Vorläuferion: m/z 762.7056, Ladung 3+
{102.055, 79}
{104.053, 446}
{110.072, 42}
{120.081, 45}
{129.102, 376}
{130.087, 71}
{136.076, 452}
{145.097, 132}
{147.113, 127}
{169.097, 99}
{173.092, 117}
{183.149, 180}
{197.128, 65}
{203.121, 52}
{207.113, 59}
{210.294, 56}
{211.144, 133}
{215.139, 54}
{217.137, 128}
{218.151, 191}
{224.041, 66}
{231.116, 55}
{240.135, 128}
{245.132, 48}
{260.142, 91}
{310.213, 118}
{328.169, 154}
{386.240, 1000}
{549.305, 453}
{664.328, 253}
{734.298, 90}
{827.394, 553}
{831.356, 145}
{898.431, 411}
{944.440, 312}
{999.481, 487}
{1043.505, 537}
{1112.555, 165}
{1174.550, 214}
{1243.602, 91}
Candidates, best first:
1. MKESEEPIVMLTAYDYPAAK (almost certain)
Modified residues: none
Molecular formula: C102H160N22O33S2
Calculated mass: 2285.0960 Da
Mass error: -0.4 ppm
Backbone bonds with an ion: 15 of 19
From protein: 3-methyl-2-oxobutanoate hydroxymethyltransferase (panB, P52996)
Species: Bacillus subtilis
Measured neutral mass: 2285.095 Da
Stretches of unproven order: M1-K2, E3-E6
Fragment ions: imm(E) (102.055), imm(M) (104.053), y1-H2O (129.102), y1-NH3 (130.087), imm(Y) (136.076), y3++ (145.097), y1 (147.113), internal-PA (169.097), internal-TA (173.092), internal-PI-CO (183.149), internal-LT-H2O (197.128), internal-VM-CO (203.121), internal-PI (211.144), internal-LT (215.139), internal-ML-CO (217.137), y2 (218.151), internal-VM (231.116), internal-PAA (240.135), internal-ML (245.132), b2 (260.142), internal-PIV (310.213), y4 (386.240), y5 (549.305), y6 (664.328), b6 (734.298), y7 (827.394), b7 (831.356), y8 (898.431), b8 (944.440), y9 (999.481), b9 (1043.505), y10 (1112.555), b10 (1174.550), y11 (1243.602)

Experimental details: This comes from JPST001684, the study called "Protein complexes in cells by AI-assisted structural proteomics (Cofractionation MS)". The biological material was derived from Bacillus subtilis subsp. subtilis str. 168. The sample: strain: 168. Digestion: trypsin. Note that the instrument was Q Exactive.